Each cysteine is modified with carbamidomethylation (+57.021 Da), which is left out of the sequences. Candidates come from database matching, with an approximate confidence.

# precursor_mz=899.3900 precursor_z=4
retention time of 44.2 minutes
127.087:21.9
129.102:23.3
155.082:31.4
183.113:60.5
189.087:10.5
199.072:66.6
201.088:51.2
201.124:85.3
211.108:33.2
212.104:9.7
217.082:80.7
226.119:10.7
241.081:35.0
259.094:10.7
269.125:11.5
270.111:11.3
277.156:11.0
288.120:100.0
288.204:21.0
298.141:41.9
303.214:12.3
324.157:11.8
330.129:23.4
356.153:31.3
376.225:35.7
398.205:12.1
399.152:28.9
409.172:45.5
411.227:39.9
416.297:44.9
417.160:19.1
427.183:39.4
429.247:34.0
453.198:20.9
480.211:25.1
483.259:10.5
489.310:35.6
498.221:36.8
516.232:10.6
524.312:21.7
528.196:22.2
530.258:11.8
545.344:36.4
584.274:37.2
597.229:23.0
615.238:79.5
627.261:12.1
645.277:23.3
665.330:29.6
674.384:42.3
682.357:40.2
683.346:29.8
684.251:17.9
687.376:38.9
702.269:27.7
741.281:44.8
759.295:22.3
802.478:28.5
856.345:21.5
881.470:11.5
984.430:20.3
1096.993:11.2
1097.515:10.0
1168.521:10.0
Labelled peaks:
303.21,y2
416.30,y3
545.34,y4
674.38,y5
802.48,y6
1168.52,y20^2+
516.23,b5
645.28,b6
129.10,y1-H2O
211.11,b2-H2O
298.14,b3-H2O
427.18,b4-H2O
498.22,b5-H2O
627.26,b6-H2O
201.12,a2
212.10,int. PGG
269.13,int. PGGG
270.11,int. SEA-H2O
288.12,int. SEA
324.16,int. PPE
330.13,int. EAE
417.16,int. SEAE
453.20,int. PPEE
Call: EVSEAEPGGGSSGDSGPPEESGQEMM(ox)EEKEEIRK
Reliability: 0.30
Close rivals: EVSEAEPGGGSSGDSGPPEESGQEM(ox)MEEKEEIRK (prob. 0.30)
Too few site-determining ions to place the modification firmly.
Precursor neutral mass: 3593.531 Da

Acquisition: Species of origin: Homo sapiens. Cleavage enzyme: trypsin. The fragmentation method was HCD.